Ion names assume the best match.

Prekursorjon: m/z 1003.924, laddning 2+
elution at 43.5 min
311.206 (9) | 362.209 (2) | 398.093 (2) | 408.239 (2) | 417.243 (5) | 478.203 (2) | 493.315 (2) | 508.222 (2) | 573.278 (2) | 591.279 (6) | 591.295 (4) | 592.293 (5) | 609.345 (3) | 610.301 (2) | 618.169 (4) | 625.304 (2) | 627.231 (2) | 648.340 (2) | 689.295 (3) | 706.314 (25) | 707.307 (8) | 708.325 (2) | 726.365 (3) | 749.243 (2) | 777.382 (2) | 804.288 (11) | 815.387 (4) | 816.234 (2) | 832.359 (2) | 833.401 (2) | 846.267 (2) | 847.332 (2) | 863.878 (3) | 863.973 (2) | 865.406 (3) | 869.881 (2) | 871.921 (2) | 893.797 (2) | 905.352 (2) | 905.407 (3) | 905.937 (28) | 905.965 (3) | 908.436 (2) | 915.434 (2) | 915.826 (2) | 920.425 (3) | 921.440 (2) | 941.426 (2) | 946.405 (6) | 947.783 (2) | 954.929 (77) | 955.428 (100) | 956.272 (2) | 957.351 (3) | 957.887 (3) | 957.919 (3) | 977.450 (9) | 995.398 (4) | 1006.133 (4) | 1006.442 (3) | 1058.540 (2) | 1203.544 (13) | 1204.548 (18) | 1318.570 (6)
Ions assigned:
b3-H3PO4	311.21
y3	417.24
b4-H3PO4	478.20
b6-H3PO4	706.31
b6	804.29
y14^2	863.88
y15^2	920.43
p-H3PO4^2	954.93
p-H3PO4^2+i	955.43
y8	977.45
p-NH3^2	995.40
y10	1203.54
y10+i	1204.55
y11	1318.57
Peptide candidates:
1) S(ph)LKS(ph)LDPENSETELER | 0.99
Mods: phosphorylation on S1 and phosphorylation on S4
Formula: C76H129N21O38P2
Theoretical neutral mass: 2005.8283 Da
Intensity explained: 64%
Backbone bonds with an ion: 6 of 15
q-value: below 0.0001
Species: Homo sapiens
Precursor neutral mass: 2005.833 Da
Stretches of unproven order: K3-L5, P7-E8, N9-E13, L14-R16

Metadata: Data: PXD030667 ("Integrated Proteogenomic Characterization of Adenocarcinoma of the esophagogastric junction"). Sample from Homo sapiens. Proteolysis was carried out with trypsin. Acquisition was done on autoflex.